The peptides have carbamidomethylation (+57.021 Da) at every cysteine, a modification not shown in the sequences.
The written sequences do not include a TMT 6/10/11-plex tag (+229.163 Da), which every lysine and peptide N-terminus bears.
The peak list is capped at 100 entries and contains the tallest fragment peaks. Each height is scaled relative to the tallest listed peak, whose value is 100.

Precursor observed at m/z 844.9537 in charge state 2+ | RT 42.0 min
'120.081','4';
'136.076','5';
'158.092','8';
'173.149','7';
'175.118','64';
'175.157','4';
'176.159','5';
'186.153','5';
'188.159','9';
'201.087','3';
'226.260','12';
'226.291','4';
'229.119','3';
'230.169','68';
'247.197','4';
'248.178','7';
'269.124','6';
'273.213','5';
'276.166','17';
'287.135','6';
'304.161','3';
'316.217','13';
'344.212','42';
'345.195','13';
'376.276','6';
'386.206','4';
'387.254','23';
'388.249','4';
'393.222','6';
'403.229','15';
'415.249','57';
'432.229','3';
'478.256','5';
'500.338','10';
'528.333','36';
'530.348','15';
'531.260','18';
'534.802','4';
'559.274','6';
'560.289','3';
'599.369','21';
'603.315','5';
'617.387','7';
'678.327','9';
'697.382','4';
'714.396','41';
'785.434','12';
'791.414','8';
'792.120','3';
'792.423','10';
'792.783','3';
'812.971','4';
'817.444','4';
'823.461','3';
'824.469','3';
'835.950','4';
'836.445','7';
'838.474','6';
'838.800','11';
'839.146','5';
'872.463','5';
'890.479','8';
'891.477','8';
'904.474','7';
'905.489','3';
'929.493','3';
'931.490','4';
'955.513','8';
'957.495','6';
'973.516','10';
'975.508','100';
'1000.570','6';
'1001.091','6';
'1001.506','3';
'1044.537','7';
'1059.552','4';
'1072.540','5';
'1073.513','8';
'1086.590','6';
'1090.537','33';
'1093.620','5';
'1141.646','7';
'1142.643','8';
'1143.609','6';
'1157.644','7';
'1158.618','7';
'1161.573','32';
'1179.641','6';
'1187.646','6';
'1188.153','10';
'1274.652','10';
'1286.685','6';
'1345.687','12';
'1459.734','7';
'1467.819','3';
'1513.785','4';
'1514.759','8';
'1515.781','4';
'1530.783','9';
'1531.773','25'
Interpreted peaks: 175.118 (y(1)+ +R); 304.161 (y(2)+ +E); 403.229 (y(3)+ +V); 603.315 (y(5)+ +AE); 817.444 (y(7)+ +TL); 904.474 (y(8)+ +S); 975.508 (y(9)+ +A); 1090.537 (y(10)+ +N(deam)); 1161.573 (y(11)+ +A); 1274.652 (y(12)+ +I); 1345.687 (y(13)+ +A); 344.212 (b(1)+ +N); 415.249 (b(2)+ +A); 528.333 (b(3)+ +I); 599.369 (b(4)+ +A); 714.396 (b(5)+ +N(deam)); 785.434 (b(6)+ +A); 872.463 (b(7)+ +S); 973.516 (b(8)+ +T); 1086.590 (b(9)+ +L); 1157.644 (b(10)+ +A); 1286.685 (b(11)+ +E); 158.092 (y(1)-NH3+); 287.135 (y(2)-NH3+); 386.206 (y(3)-NH3+); 957.495 (y(9)-H2O+); 1073.513 (y(10)-NH3+); 316.217 (a(1)+); 387.254 (a(2)+); 500.338 (a(3)+); 835.950 (precursor-H2O++); 836.445 (precursor-NH3++); 201.087 (internal AE); 229.119 (internal EV); 230.169 (tag ion)
Putative peptide: NAIAN(deam)ASTLAEVER (prob. 99%)
Modified residues: deamidation on N5
Formula: C68[13C]4H122N19[15N]O26
Mass error: -0.9 ppm
Matched intensity: 62%
Cleavages seen: 13 of 13
Measured neutral mass: 1687.893 Da

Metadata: The sample was sourced from Homo sapiens. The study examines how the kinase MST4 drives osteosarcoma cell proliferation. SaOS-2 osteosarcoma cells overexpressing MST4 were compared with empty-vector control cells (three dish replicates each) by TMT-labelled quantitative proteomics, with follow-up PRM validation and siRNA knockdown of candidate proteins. The proteins had been digested by trypsin. Which instrument and fragmentation? Orbitrap Fusion and HCD.